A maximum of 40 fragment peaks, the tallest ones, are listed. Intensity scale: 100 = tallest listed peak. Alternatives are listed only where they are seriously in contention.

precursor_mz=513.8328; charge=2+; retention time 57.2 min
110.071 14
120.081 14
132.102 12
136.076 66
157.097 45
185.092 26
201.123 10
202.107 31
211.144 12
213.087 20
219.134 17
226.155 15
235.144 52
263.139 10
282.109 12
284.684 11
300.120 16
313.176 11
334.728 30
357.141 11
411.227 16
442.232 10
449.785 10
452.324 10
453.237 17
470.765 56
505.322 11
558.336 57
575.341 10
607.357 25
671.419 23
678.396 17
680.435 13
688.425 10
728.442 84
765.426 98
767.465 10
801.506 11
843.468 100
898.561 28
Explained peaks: 132.102: y1 +L, 219.134: y2 +S, 575.341: y5 +KDL, 688.425: y6 +I, 801.506: y7 +L, 898.561: y8 +P, 449.785: y8^2, 226.155: b2 +KP, 452.324: b4 +LI, 201.123: y2-H2O, 505.322: parent-NH3^2
Ranked matches:
1. KPLIKDLSL - probable
Modifications: none | Calculated mass: 1025.6485 Da | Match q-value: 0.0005 | Organism: Homo sapiens | Precursor neutral mass: 1025.651 Da | Residues whose order the peaks leave open: K5-L7

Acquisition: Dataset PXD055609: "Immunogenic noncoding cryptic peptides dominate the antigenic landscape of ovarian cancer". In terms of species, the sample is from Homo sapiens. Sample conditions: clinical group: metastatic ovarian cancer; extract: HLA class I immunopeptidome. Keep in mind that nobody digested this sample with a protease before measuring it. Mass spectrometer Orbitrap Eclipse, fragmentation HCD.